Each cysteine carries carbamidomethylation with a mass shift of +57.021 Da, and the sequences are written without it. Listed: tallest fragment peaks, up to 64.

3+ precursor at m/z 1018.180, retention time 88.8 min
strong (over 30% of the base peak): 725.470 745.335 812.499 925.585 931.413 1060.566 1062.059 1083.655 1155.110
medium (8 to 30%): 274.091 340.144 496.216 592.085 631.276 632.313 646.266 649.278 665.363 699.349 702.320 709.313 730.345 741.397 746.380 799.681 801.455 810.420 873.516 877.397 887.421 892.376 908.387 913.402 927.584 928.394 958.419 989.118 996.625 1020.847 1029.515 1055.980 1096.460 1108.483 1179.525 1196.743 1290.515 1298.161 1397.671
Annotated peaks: b7 at 646.266 | y6 at 725.470 | b8 at 745.335 | y7 at 812.499 | b9-H2O at 913.402 | y8 at 925.585 | b9 at 931.413 | y9 at 996.625 | y10 at 1083.655 | y11 at 1196.743
Match: DSASVADVWPSTSAFDGYLSALSPIQLVR - high, 90%
PTMs: none | Chemical formula: C137H210N34O45 | Calculated monoisotopic mass: 3051.5189 Da | Residues the ladder does not order: D1-D7, P10-Y18, P24-R29

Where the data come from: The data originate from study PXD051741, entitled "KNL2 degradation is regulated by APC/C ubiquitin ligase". Biological source: Arabidopsis thaliana. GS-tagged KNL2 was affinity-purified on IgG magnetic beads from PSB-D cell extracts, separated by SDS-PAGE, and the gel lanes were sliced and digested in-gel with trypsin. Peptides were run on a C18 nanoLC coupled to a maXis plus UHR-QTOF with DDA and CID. Experimental condition: extract: IgG bead affinity purification, in-gel tryptic digest. Peptides were generated by digestion with trypsin. MS instrument: maXis.